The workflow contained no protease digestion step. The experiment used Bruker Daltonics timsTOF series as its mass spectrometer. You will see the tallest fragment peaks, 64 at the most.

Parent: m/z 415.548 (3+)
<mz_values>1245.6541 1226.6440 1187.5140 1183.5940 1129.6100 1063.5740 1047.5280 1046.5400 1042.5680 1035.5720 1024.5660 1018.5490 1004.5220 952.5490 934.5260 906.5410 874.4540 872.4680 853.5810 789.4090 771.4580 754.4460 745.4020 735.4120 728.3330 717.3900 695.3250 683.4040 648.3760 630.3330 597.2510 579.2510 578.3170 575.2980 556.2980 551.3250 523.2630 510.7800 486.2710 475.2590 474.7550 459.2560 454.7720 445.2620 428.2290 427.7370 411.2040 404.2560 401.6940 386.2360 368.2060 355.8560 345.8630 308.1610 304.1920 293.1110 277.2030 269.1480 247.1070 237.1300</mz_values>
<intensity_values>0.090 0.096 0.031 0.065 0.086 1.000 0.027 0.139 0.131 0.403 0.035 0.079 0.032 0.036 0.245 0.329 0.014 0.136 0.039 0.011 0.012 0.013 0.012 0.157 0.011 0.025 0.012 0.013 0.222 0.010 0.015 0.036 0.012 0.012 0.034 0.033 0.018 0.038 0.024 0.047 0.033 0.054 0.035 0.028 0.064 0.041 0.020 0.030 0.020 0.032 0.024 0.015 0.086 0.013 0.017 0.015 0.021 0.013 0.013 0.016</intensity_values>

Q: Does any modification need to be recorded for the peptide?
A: Nope.

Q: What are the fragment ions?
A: 404.2560 -> y_3, 551.3250 -> y_4, 648.3760 -> y_5, 735.4120 -> y_6, 368.2060 -> y_6^2+, 872.4680 -> y_7, 486.2710 -> y_8^2+, 1042.5680 -> y_9, 1129.6100 -> y_10, 597.2510 -> b_6, 717.3900 -> y_6-H2O, 427.7370 -> y_7-H2O^2+, 428.2290 -> y_7-NH3^2+, 1024.5660 -> y_9-H2O, 556.2980 -> y_10-H2O^2+, 579.2510 -> b_6-H2O

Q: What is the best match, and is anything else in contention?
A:
1. DSAVHSPFTKR (prob. 0.99)

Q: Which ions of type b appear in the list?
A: b6.

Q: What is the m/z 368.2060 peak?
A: Peak m/z 368.2060 -> y_6^2+: the last 6 residues (SPFTKR), charge 2+.